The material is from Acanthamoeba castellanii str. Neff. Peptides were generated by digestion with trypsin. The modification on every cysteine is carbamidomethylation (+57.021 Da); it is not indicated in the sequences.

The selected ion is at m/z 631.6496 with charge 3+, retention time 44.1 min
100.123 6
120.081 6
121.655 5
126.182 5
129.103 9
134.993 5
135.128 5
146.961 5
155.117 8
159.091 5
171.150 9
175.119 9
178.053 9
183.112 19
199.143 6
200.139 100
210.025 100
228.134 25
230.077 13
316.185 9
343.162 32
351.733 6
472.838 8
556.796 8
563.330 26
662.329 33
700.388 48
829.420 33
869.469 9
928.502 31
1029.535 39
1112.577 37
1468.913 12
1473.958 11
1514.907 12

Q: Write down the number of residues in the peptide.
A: Residue count: 15.

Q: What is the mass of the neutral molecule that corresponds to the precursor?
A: With 1.00728 as the proton mass, (m/z − 1.00728) × 3 = 1891.927 Da.

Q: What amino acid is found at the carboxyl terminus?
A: R, arginine.

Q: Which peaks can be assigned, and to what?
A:
200.139 a2
700.388 y5
1112.577 y9-64
662.329 y10^2+
343.162 b3
928.502 y7
563.330 y4
228.134 b2
230.077 int DN
175.119 y1
120.081 F immonium

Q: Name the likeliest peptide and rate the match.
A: NLDNLFM[+15.9949]TVEHFLQR
Estimated confidence: confident, 99%

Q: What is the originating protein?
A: CBS domain containing protein (ACA1_128200, L8GUU2), residues 220 to 234.

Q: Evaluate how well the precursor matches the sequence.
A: That is an error of +1.0 ppm, since the calculated m/z is 631.6490.

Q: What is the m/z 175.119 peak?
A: m/z 175.119 is labelled y1, which refers to the last residue (R), charge 1+.

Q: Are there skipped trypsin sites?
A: No site was missed.